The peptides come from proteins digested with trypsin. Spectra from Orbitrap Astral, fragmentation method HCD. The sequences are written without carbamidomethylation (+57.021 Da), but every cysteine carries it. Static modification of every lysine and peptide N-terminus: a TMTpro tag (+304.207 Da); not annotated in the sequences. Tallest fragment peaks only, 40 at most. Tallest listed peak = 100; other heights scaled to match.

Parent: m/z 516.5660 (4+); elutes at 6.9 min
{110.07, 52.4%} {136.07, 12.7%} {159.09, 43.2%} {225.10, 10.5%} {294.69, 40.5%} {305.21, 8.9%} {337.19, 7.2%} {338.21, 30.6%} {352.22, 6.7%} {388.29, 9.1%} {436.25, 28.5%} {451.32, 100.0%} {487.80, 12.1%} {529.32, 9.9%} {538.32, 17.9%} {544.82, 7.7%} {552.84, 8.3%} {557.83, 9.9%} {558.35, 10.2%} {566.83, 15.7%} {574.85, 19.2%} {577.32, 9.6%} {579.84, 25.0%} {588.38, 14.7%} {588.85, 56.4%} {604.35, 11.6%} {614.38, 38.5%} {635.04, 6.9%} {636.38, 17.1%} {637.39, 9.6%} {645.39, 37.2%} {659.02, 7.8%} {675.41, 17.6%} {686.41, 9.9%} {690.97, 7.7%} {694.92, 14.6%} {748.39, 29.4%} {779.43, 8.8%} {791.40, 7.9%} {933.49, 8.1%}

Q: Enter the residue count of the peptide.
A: It contains 13 residues.

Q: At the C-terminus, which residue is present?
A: Lysine (K)

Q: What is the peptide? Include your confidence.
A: {"RLESIATTLVSHK": 0.99}

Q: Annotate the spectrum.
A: 451.32: y1; 588.85: b8 2+; 110.07: imm H; 294.69: y2 2+; 645.39: b9 2+; 338.21: y3 2+; 579.84: b8-H2O 2+; 538.32: b7 2+; 675.41: y3; 636.38: b9-H2O 2+; 588.38: y2; 694.92: b10 2+; 487.80: b6 2+; 225.10: internal-SH; 529.32: b7-H2O 2+; 686.41: b3-NH3; 637.39: y9 2+; 305.21: whole tag; 352.22: b3 2+

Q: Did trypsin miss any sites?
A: The count is 1, after R1.

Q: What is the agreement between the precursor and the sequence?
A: Since the calculated m/z is 516.5672, the error works out to -2.3 ppm.